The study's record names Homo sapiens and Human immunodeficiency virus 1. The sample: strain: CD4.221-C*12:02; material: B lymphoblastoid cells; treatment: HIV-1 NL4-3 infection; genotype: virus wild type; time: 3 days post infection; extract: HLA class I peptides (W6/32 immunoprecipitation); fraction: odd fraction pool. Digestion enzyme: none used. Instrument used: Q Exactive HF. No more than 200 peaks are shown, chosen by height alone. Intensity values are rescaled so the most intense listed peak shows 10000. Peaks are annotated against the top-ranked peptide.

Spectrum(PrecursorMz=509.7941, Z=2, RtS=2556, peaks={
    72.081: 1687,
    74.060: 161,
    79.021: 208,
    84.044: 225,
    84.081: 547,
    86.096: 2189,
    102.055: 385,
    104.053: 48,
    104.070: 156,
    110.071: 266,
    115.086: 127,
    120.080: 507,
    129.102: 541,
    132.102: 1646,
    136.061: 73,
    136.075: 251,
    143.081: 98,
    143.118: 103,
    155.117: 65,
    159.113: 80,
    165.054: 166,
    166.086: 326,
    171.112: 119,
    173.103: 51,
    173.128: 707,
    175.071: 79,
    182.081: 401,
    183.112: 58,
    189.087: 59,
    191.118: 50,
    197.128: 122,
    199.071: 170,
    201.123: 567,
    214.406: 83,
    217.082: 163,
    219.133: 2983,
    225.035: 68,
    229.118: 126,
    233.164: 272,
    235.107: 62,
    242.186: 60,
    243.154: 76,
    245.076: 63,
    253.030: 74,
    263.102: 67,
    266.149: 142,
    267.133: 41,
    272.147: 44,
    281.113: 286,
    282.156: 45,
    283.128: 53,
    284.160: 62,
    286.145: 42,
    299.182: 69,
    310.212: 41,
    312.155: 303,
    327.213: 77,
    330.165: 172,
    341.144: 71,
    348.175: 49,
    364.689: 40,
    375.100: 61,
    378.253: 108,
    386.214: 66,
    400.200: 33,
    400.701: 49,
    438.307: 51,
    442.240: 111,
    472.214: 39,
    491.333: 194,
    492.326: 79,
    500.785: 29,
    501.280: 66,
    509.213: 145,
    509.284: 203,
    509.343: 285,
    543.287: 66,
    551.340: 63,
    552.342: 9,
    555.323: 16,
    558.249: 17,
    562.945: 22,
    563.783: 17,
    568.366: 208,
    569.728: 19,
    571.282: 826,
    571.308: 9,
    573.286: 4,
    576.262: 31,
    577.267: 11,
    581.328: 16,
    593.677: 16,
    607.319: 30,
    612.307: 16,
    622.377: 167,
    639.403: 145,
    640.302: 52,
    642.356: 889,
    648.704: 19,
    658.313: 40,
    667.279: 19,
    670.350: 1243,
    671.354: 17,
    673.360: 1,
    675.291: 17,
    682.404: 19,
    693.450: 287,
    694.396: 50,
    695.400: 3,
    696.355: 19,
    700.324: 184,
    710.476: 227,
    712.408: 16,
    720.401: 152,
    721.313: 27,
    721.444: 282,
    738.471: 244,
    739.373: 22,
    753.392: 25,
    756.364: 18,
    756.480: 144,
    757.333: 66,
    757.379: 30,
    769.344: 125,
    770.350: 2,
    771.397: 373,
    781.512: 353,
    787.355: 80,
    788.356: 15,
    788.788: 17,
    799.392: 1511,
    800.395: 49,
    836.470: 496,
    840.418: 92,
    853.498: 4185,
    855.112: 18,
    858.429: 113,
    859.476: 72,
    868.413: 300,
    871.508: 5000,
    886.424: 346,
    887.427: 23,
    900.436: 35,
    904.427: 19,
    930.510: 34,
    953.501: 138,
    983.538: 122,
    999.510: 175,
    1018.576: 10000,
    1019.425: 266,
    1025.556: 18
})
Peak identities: y(1) at 166.086, y(2) at 281.113, y(5) at 607.319, y(6) at 720.401, b(2) at 143.081, b(3) at 299.182, b(5) at 568.366, b(6) at 639.403, b(7) at 738.471, b(8) at 853.498, y(2)-H2O at 263.102, y(7)-NH3 at 859.476, y(8)-NH3 at 930.510, b(3)-NH3 at 282.156, b(5)-NH3 at 551.340, b(6)-NH3 at 622.377, b(7)-NH3 at 721.444, b(8)-NH3 at 836.470, a(2) at 115.086, a(7) at 710.476, precursor-H2O^2 at 500.785, precursor-NH3^2 at 501.280, precursor at 1018.576, internal RAV at 327.213, internal RAVD at 442.240, imm(V) at 72.081, imm(L/I) at 86.096, imm(F) at 120.080, b(5)-NH3 iso1 at 552.342
Peptide candidates:
* AARLRAVDF: 0.99
Mods: none | Explained intensity: 45% | Bond coverage: 7 of 8 | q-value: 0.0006 | Protein's organism: Homo sapiens | Measured neutral mass: 1017.574 Da